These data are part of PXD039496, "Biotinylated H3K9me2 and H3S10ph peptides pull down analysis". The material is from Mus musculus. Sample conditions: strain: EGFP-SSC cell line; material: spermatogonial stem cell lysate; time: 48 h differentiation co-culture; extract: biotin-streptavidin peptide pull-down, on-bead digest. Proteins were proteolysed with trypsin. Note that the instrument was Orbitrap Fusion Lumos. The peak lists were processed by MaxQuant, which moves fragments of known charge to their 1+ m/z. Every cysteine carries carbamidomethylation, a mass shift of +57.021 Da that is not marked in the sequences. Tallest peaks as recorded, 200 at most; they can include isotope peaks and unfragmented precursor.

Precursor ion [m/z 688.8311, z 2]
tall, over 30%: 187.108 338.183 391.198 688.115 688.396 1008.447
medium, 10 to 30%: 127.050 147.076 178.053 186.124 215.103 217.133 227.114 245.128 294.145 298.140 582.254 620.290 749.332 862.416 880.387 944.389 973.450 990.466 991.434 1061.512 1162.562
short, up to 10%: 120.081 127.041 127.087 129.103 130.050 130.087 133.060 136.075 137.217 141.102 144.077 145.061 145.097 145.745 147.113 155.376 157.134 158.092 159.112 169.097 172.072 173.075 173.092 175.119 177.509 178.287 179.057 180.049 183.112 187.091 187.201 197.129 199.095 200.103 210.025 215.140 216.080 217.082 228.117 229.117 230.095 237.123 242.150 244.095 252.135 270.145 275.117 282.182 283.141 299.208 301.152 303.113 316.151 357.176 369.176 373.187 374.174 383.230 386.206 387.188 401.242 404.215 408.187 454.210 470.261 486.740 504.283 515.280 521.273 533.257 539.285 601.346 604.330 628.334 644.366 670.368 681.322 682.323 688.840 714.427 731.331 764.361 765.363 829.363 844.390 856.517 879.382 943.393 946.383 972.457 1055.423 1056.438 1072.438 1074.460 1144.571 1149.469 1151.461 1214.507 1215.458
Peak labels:
y1: 147.113
y3: 404.215
y4: 533.257
y5: 620.290
y6: 749.332
y7: 862.416
y8: 990.466
y9: 1061.512
y10: 1162.562
b2: 215.103
b3: 316.151
b4: 387.188
b6: 628.334
b9: 973.450
y1-H2O: 129.103
y1-NH3: 130.087
y3-H2O: 386.206
y8-H2O: 972.457
y8-H2O^2: 486.740
b3-H2O: 298.140
b4-H2O: 369.176
a2: 187.108
int(TAQ-H2O): 283.141
int(TAQ): 301.152
Peptide call: DVTAQLESEQEK
Estimated probability: 99%
Theoretical neutral mass: 1375.6467 Da; Precursor mass error: +0.7 ppm; Bonds covered: 9 of 11; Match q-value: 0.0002; From protein: Hyaluronan mediated motility receptor (Hmmr, Q00547); Organism: Mus musculus; Precursor neutral mass: 1375.648 Da